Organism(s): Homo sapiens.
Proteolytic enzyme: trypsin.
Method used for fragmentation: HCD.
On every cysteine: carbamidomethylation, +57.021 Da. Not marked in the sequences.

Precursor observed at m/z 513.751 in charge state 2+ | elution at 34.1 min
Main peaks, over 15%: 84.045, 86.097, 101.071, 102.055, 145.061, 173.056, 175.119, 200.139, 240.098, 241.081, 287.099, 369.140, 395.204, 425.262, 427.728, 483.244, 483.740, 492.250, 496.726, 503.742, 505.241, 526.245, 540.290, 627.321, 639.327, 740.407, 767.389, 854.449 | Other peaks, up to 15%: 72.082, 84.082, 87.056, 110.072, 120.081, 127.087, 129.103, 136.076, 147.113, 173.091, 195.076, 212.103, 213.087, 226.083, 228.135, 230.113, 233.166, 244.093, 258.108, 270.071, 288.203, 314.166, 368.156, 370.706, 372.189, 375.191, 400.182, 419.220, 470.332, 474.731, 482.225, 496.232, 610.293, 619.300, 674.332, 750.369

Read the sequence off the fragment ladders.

The neutral mass of the precursor (m/z 513.751, 2+) is 1025.487 Da.

For the y series, read from the C-terminus and start from water plus a proton (19.018):
y1 175.119: +156.101 = R
y2 288.203: +113.084 = L/I
y3 425.262: +137.059 = H
y4 540.290: +115.028 = D
y5 627.321: +87.031 = S
y6 740.407: +113.086 = L/I
y7 854.449: +114.042 = N
From the last y ion to the intact peptide (MH+): 172.05 = a gap that may be D + G (this step gives no order)

Beginning at a proton (1.007), read the b ions from the N-terminus:
b(n) 173.056: +172.049 = a gap that may be D + G (this step gives no order)
b(n) 287.099: +114.043 = N
b(n) 400.182: +113.083 = L/I

From these steps alone: <172.049>NLSDHLR. Any L could be I.

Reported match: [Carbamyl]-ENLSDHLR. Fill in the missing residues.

[Carbamyl]-E accounts for the 172.049 gap (calc. 172.048).
Whole peptide: calculated 1025.489 Da, measured 1025.487.

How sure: 0.99
Peak annotations:
y1: 175.119
y2: 288.203
y3: 425.262
y4: 540.290
y5: 627.321
y5(2+): 314.166
y6: 740.407
y6(2+): 370.706
y7: 854.449
y7(2+): 427.728
b1: 173.056
b2: 287.099
b3: 400.182
y5-NH3: 610.293
b2-NH3: 270.071
a1: 145.061
a3: 372.189
precursor-NH3(2+): 505.241
internal-NL-CO: 200.139
internal-NL: 228.135
immonium E-H2O: 84.045
immonium L/I: 86.097
immonium N: 87.056
immonium E: 102.055
immonium H: 110.072